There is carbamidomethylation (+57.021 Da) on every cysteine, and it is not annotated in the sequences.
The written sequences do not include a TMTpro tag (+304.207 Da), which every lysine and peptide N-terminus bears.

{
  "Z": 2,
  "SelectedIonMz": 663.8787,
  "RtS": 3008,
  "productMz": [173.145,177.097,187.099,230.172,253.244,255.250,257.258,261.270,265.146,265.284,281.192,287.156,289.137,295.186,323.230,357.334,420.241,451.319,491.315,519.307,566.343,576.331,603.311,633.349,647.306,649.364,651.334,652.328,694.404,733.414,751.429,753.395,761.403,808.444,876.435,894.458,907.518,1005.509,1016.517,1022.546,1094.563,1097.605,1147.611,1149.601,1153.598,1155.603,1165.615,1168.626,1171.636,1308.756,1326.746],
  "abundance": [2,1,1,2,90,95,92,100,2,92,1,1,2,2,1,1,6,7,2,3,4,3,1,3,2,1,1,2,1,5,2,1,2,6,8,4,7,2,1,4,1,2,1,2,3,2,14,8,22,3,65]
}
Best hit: DVGGQDK
Assignment confidence: 85%
Chemical formula: C44[13C]14H97N11[15N]4O19; Theoretical neutral mass: 1325.7436 Da; Precursor mass error: -0.6 ppm; Explained intensity: 18%; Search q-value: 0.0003; Precursor neutral mass: 1325.743 Da; Cleavage: one end was not made by the enzyme
Labelled peaks: y1 (451.319); y2 (566.343); y3 (694.404); y4 (751.429); y5 (808.444); y6 (907.518); b1 (420.241); b2 (519.307); b3 (576.331); b4 (633.349); b5 (761.403); b6 (876.435); y4-H2O (733.414); a2 (491.315); precursor (1326.746)

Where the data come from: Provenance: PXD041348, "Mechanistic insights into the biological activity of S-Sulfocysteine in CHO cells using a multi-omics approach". The specimen is from Cricetulus griseus. Conditions of this sample: run type: fraction series; strain: CHO-K1 GS; material: cells; extract: tryptic peptides, high pH reversed-phase fraction; fraction: fraction 2. Enzymatic digestion was performed using trypsin. MS instrument: timsTOF Pro.